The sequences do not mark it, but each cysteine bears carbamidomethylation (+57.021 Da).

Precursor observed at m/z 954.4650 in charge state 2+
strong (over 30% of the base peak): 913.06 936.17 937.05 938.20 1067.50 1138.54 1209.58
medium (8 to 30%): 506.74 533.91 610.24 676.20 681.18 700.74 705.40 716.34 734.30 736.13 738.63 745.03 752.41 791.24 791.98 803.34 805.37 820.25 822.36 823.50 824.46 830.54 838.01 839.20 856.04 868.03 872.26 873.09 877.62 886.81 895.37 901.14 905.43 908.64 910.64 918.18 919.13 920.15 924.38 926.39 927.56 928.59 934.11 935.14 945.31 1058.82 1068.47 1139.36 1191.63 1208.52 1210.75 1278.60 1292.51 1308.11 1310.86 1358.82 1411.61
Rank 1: FTFTTTAAN[Deamidated]GATITSSSTK 95%
Mods: deamidation on N9
Theoretical neutral mass: 1906.9160 Da
Mass error: -0.3 ppm
Cleavages seen: 8 of 18
Neutral mass: 1906.915 Da
Ions assigned: 610.24 = y6; 705.40 = y7-H2O; 752.41 = b7-H2O; 824.46 = y8; 830.54 = y17++; 895.37 = y9; 945.31 = parent-H2O++; 1067.50 = y11; 1068.47 = y11 isotope; 1138.54 = y12; 1139.36 = y12 isotope; 1209.58 = y13; 1210.75 = y13 isotope; 1411.61 = y15

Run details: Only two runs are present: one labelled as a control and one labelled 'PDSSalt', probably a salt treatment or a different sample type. Digestion was done with trypsin. Frag. method: CID. Low-resolution MS/MS; allow 0.5 m/z on fragment masses.